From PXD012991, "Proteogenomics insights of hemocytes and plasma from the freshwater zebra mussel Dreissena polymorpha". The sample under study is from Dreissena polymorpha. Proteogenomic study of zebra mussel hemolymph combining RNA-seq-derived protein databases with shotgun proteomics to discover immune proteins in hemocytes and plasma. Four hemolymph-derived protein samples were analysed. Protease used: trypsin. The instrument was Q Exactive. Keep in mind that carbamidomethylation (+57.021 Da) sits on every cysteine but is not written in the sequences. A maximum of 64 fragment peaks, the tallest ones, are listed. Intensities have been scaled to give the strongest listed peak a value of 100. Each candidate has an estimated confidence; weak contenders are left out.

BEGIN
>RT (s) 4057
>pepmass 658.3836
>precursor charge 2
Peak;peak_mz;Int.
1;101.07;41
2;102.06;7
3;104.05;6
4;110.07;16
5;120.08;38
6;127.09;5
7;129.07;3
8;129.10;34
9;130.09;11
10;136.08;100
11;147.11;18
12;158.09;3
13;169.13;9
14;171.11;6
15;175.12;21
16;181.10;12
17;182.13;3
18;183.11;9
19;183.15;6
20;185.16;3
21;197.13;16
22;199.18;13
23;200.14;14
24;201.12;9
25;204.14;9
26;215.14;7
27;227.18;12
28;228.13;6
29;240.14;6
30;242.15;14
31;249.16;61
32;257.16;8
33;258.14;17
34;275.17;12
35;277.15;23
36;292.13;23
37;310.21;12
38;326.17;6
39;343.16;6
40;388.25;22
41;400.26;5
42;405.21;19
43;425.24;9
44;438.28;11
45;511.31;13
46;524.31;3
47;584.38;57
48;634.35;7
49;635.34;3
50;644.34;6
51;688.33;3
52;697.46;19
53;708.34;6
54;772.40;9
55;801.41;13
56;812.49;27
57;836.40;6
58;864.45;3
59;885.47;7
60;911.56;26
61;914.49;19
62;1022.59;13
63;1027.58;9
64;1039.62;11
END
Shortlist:
- IYQVDLPVIQK, 0.99
PTMs: none
Monoisotopic mass: 1314.7547 Da
Precursor mass error: -1.6 ppm
Share of listed intensity explained: 68%
From protein: Autophagy protein 5 (DPMN_044752, A0A9D4D4Z3)
Protein's organism: Dreissena polymorpha
Measured neutral mass: 1314.753 Da
Annotation: y(1) (147.11); y(2) (275.17); y(3) (388.25); y(5) (584.38); y(6) (697.46); y(7) (812.49); y(8) (911.56); y(9) (1039.62); b(2) (277.15); b(3) (405.21); y(1)-H2O (129.10); y(1)-NH3 (130.09); y(2)-H2O (257.16); y(2)-NH3 (258.14); y(9)-NH3 (1022.59); y(9)-H2O^2 (511.31); a(2) (249.16); int. PV-CO (169.13); int. PV (197.13); int. QV-CO (200.14); int. QV (228.13); int. IQ (242.15); int. YQ (292.13); int. LPV (310.21); int. DLP (326.17); int. QVD (343.16); int. VDLP (425.24); imm Q (101.07); imm Y (136.08)
Further peaks fit a co-eluting peptide: RVEESSILLLQASDM[Oxidation]LR, charge 3, m/z 659.35; its peaks: y(1) (175.12); b(6) (688.33); y(6) (708.34); b(7) (801.41); y(7) (836.40); b(8) (914.49); b(9) (1027.58)